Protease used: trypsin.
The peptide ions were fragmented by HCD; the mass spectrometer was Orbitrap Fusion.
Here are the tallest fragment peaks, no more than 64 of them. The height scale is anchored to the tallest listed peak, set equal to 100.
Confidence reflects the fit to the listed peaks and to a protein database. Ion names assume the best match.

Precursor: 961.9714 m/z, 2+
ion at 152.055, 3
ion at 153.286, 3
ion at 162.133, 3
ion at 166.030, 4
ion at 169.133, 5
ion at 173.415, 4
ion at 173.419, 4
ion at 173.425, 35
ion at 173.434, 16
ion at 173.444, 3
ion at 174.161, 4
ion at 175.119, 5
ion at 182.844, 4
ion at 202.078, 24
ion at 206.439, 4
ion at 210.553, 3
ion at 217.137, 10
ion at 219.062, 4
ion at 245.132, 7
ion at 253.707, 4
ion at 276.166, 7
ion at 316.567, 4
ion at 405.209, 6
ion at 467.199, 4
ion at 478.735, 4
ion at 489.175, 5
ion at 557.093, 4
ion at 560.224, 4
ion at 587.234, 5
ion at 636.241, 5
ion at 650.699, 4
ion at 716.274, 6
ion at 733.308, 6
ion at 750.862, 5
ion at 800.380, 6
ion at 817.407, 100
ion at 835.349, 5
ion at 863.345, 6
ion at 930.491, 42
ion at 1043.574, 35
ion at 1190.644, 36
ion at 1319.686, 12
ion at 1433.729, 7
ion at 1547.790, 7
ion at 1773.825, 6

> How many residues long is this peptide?
It contains 16 residues.

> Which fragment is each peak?
y1 (175.119) | y2 (276.166) | y3 (405.209) | y7 (817.407) | y8 (930.491) | y9 (1043.574) | y10 (1190.644) | y11 (1319.686) | y12 (1433.729) | b2 (245.132) | b6 (733.308) | y7-NH3 (800.380) | b5-NH3 (587.234) | b6-NH3 (716.274) | b7-NH3 (863.345) | a2 (217.137) | internal MNNE (489.175)

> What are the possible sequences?
LMMNNEFIIPVTDETR
Estimated confidence: 0.99